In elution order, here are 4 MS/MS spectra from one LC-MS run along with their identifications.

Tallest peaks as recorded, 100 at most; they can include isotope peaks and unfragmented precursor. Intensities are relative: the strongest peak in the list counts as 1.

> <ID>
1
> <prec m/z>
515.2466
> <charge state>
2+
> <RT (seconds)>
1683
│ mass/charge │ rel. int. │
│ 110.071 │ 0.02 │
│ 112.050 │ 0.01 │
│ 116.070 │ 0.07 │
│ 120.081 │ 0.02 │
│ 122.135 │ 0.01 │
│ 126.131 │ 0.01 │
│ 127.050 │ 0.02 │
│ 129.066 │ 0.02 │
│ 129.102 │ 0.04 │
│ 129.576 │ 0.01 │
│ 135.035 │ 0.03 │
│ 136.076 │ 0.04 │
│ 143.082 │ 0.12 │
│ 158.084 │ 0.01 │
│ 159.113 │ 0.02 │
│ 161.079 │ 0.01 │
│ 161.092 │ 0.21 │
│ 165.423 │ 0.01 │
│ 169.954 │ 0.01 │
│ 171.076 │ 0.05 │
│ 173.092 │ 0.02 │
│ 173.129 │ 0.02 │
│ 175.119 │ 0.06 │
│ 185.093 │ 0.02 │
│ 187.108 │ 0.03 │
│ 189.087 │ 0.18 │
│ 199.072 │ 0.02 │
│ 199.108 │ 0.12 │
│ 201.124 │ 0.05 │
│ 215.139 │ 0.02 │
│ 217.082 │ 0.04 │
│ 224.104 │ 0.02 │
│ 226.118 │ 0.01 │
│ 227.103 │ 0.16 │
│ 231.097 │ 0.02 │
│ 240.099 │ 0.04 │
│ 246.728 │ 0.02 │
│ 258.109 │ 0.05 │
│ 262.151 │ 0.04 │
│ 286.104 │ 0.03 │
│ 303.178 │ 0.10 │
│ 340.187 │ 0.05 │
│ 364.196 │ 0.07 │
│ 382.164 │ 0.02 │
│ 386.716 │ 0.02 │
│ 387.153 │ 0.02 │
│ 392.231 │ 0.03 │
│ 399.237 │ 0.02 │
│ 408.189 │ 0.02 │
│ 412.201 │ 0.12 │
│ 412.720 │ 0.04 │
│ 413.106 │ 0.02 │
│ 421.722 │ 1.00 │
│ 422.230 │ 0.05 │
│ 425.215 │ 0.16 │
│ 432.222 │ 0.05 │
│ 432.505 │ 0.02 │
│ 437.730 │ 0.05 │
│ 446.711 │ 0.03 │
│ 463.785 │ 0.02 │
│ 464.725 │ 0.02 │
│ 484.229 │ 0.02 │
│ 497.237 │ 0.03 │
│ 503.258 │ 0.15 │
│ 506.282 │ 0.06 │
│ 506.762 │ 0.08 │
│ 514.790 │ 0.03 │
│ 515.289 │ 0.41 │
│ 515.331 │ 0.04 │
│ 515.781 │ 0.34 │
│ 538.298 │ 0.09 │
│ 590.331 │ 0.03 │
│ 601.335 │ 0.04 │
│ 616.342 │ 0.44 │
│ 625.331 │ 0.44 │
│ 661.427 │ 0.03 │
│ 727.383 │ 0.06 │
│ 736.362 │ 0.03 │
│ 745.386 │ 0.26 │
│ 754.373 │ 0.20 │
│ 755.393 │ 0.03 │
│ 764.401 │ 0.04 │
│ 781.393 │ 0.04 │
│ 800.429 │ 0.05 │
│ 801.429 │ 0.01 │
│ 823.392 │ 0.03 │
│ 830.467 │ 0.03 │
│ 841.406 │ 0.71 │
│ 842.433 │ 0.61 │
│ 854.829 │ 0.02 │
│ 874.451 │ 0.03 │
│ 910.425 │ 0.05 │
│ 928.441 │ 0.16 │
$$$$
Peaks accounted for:
| m/z | ion |
|---|---|
| 175.119 | y1 +R |
| 262.151 | y2 +S |
| 425.215 | y3 +Y |
| 538.298 | y4 +I |
| 625.331 | y5 +S |
| 754.373 | y6 +E |
| 841.406 | y7 +S |
| 928.441 | y8 +S |
| 464.725 | y8 2+ |
| 189.087 | b2 +TS |
| 408.189 | y3-NH3 |
| 736.362 | y6-H2O |
| 823.392 | y7-H2O |
| 412.201 | y7-H2O 2+ |
| 910.425 | y8-H2O |
| 171.076 | b2-H2O |
| 258.109 | b3-H2O |
| 387.153 | b4-H2O |
| 161.092 | a2 |
| 136.076 | imm. Y |
Suggested sequence: TSSESIYSR
Reliability: firm, 99%
Alternatives: nothing close
Matched intensity: 33%
Cleavages seen: 8 of 8
From protein: Actin-binding LIM protein 1 (ABLIM1, O14639)
Protein positions: 351-359

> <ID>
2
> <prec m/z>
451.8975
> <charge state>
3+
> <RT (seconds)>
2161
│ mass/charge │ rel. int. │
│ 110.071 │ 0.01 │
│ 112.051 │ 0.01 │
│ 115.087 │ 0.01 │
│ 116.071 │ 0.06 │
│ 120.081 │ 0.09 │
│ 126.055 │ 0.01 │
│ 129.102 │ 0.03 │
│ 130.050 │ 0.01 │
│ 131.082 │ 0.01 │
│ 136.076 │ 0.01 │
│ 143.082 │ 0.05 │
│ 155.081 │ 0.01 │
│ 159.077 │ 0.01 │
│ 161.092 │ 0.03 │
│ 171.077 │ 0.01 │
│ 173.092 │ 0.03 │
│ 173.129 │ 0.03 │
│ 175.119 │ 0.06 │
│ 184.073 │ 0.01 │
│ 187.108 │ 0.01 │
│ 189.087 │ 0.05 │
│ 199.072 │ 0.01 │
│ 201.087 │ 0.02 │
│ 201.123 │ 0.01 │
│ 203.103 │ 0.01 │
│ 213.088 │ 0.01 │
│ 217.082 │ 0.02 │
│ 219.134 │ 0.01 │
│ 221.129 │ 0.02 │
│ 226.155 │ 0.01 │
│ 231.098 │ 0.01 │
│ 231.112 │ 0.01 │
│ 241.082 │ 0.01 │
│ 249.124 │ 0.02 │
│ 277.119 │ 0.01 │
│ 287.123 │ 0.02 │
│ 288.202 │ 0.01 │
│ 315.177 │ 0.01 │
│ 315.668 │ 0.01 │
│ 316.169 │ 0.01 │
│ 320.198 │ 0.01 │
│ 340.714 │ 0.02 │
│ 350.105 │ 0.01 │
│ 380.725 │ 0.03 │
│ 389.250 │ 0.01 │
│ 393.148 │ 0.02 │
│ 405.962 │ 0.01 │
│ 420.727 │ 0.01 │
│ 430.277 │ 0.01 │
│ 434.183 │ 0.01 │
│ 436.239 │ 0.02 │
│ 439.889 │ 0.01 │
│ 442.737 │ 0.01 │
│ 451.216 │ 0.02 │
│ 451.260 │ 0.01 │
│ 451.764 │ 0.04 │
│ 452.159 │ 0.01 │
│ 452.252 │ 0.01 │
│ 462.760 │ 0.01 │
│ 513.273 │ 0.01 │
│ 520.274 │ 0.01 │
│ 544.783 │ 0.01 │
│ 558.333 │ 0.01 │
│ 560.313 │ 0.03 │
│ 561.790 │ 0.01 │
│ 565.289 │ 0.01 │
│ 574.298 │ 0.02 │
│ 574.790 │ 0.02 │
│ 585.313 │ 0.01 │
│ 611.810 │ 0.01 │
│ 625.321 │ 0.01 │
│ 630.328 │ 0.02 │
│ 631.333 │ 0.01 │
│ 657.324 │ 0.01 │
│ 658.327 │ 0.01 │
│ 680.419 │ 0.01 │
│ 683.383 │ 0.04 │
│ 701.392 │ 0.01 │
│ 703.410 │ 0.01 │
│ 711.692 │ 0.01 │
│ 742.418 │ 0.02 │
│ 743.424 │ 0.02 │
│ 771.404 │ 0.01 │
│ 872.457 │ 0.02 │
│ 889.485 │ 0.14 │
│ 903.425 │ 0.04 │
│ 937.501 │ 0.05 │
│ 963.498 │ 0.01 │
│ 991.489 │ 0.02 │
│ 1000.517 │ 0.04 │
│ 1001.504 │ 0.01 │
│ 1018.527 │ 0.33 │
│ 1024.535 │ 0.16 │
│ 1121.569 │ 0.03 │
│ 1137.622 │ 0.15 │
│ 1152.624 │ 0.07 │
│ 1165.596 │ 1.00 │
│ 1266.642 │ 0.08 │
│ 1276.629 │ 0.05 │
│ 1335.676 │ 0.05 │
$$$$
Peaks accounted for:
| m/z | ion |
|---|---|
| 175.119 | y1 +R |
| 288.202 | y2 +L |
| 389.250 | y3 +T |
| 380.725 | y6 2+ +TNR |
| 889.485 | y7 +E |
| 1018.527 | y8 +E |
| 1165.596 | y9 +F |
| 1266.642 | y10 +T |
| 189.087 | b2 +ST |
| 872.457 | y7-NH3 |
| 436.239 | y7-H2O 2+ |
| 1000.517 | y8-H2O |
| 1001.504 | y8-NH3 |
| 574.298 | y9-H2O 2+ |
| 574.790 | y9-NH3 2+ |
| 171.077 | b2-H2O |
| 161.092 | a2 |
| 203.103 | ET-CO internal |
| 213.088 | ET-H2O internal |
| 221.129 | TF-CO internal |
| 231.098 | ET internal |
| 231.112 | TF-H2O internal |
| 249.124 | TF internal |
| 277.119 | FE internal |
| 120.081 | imm. F |
Suggested sequence: STFEETNRTLR
Reliability: firm, 99%
Alternatives: nothing close
Matched intensity: 56%
Cleavages seen: 8 of 10
From protein: Outer dense fiber protein 2 (ODF2, Q5BJF6)
Protein positions: 261-271

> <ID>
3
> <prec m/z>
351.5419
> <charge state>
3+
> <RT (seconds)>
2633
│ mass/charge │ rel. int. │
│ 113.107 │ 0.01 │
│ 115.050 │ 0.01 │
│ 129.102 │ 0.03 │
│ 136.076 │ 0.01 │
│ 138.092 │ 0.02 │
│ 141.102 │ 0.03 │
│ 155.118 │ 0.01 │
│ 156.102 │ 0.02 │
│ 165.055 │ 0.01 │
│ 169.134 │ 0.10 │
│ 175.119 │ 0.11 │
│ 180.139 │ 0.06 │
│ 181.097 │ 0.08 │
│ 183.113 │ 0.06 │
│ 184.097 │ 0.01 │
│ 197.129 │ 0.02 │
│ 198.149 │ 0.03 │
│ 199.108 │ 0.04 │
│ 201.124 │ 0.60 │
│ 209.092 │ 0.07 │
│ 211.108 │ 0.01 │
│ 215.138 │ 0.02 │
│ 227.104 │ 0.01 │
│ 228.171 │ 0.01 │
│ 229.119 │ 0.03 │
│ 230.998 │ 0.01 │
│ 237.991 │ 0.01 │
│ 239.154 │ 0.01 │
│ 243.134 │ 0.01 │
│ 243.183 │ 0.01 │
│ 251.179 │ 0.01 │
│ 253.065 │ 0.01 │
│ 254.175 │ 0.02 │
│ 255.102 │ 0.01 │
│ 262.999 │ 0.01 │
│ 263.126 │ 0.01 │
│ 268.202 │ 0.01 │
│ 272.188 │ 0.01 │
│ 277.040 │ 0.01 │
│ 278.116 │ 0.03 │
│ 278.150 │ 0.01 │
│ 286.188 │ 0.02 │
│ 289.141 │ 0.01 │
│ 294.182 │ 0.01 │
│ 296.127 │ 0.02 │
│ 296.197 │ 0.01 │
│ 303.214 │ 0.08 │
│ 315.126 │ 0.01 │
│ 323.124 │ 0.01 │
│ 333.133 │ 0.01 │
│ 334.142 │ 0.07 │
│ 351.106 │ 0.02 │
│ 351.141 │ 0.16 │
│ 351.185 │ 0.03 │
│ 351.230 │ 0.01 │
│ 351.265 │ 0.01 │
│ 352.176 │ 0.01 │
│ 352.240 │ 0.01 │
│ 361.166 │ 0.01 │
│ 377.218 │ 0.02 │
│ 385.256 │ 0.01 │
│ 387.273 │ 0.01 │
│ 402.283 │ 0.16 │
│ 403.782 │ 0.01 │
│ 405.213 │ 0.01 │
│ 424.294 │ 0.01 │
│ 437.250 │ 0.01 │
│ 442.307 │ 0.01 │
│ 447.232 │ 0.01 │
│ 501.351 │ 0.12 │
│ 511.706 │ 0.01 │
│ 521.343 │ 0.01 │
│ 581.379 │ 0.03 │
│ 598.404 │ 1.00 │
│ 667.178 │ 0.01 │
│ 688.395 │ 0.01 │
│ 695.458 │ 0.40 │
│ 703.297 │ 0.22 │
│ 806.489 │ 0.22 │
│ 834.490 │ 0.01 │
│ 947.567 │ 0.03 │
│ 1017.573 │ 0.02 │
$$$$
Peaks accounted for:
| m/z | ion |
|---|---|
| 175.119 | y1 +R |
| 303.214 | y2 +K |
| 402.283 | y3 +V |
| 501.351 | y4 +V |
| 251.179 | y4 2+ |
| 598.404 | y5 +P |
| 695.458 | y6 +P |
| 229.119 | b2 +DL |
| 286.188 | y2-NH3 |
| 385.256 | y3-NH3 |
| 581.379 | y5-NH3 |
| 806.489 | y7-H2O |
| 211.108 | b2-H2O |
| 201.124 | a2 |
| 169.134 | PV-CO internal |
| 197.129 | PV internal |
| 199.108 | EP-CO internal |
| 209.092 | EP-H2O internal |
| 215.138 | LE-CO internal |
| 227.104 | EP internal |
| 228.171 | VK internal |
| 243.134 | LE internal |
| 294.182 | PPV internal |
| 296.197 | PVV internal |
| 424.294 | PVVK internal |
| 521.343 | PPVVK internal |
Suggested sequence: DLEPPVVKR
Reliability: firm, 99%
Alternatives: nothing close
Matched intensity: 72%
Cleavages seen: 7 of 8
From protein: Protein phosphatase 1 regulatory subunit 12A (PPP1R12A, O14974)
Protein positions: 23-31

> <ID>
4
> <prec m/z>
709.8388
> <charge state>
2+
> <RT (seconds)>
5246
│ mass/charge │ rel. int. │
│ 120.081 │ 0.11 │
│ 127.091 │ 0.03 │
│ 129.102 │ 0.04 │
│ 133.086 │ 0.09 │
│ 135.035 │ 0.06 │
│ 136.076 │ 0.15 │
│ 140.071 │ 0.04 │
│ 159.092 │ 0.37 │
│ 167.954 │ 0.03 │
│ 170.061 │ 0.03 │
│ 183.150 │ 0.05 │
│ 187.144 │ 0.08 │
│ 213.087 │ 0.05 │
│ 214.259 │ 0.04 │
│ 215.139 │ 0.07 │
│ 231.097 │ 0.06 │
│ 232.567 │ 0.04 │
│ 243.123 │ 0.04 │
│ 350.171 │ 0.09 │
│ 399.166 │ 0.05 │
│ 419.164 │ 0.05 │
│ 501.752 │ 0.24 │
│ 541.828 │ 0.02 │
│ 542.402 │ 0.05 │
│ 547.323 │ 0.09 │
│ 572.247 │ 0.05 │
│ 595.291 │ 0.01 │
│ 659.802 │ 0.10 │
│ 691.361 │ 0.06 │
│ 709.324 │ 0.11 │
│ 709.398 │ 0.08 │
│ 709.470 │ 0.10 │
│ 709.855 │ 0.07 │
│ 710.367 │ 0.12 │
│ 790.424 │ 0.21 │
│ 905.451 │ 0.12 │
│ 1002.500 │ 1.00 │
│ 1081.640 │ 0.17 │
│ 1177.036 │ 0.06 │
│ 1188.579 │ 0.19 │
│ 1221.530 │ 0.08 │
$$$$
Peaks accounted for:
| m/z | ion |
|---|---|
| 547.323 | y5 |
| 790.424 | y7 +GW |
| 905.451 | y8 +D |
| 1002.500 | y9 +P |
| 501.752 | y9 2+ |
| 1188.579 | y10 +W |
| 231.097 | b2 +ET |
| 213.087 | b2-H2O |
| 399.166 | b3-H2O |
| 159.092 | imm. W |
Suggested sequence: ETWPDGWTAVTR
Reliability: good, 90%
Alternatives: nothing close
Matched intensity: 53%
Cleavages seen: 5 of 11
From protein: Methionine aminopeptidase 1 (METAP1, P53582)
Protein positions: 338-349

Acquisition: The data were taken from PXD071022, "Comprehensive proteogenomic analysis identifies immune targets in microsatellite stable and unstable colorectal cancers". The sample comes from Homo sapiens. Sample details: material: primary tumor tissue (colon); clinical group: colorectal adenocarcinoma; extract: HLA class I peptides (W6/32 immunoprecipitation). The peptides were not produced by a protease digestion step. The spectra were recorded on Orbitrap Ascend.